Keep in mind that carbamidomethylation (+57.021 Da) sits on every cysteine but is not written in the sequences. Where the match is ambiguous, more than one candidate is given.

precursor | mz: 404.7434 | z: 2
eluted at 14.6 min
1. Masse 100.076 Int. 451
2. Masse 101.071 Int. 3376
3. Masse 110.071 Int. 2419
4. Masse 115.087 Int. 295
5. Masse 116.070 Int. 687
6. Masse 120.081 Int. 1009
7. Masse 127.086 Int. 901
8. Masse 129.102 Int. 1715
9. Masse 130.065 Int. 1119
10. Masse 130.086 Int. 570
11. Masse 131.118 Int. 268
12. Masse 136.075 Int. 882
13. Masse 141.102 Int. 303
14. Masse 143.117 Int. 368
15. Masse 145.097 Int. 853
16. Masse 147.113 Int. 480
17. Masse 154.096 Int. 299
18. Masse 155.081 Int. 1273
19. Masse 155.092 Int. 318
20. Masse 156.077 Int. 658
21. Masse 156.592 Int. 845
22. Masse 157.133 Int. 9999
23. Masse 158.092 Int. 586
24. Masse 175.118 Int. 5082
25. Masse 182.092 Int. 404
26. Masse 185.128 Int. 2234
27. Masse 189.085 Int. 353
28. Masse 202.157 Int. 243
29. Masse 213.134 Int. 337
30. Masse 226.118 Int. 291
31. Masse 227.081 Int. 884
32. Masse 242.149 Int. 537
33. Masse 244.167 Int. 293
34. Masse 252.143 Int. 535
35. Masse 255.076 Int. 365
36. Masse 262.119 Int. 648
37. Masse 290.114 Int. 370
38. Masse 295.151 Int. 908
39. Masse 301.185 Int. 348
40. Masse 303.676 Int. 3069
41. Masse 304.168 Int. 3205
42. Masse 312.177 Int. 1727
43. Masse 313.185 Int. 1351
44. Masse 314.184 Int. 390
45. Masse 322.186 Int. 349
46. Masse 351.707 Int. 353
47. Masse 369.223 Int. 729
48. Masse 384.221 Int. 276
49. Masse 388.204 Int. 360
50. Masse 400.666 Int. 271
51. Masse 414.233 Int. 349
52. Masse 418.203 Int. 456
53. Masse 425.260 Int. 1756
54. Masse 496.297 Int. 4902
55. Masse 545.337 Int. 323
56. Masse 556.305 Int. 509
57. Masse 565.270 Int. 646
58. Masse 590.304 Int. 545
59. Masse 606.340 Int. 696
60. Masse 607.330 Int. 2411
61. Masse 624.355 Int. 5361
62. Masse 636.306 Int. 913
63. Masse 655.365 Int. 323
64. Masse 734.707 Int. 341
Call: ALQAIHR (confidence 99%)
Modified residues: none; Formula: C35H61N13O9; Share of listed intensity explained: 63%; Backbone bonds with an ion: 6 of 6; Protein match: Aspartokinase (DASC09_037710, A0AAV5QNZ9); Observed mass: 807.472 Da; Order taken from the database: none
Identified fragments: y1+ 175.118, y2+ 312.177, y3+ 425.260, y4+ 496.297, y5+ 624.355, y6++ 369.223, b2+ 185.128, b3+ 313.185, b4+ 384.221, y1-NH3+ 158.092, y2-NH3+ 295.151, y5-NH3+ 607.330, y5-NH3++ 304.168, a2+ 157.133, internal LQ 242.149, internal AIH 322.186, immonium Q 101.071, immonium H 110.071

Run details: The sample derives from Saccharomycopsis capsularis. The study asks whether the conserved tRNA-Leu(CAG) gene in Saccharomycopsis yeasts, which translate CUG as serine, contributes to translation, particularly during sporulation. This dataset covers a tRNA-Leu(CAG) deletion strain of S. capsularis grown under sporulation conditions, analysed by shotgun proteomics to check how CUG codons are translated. Sample conditions: strain: NRRL Y-17639; genotype: tRNA-Leu(CAG) deletion; material: cells; treatment: sporulation condition; medium: YM agar; time: 24 days at 25 °C. Digestion: trypsin. Instrument used: Q Exactive. Fragmentation used: HCD.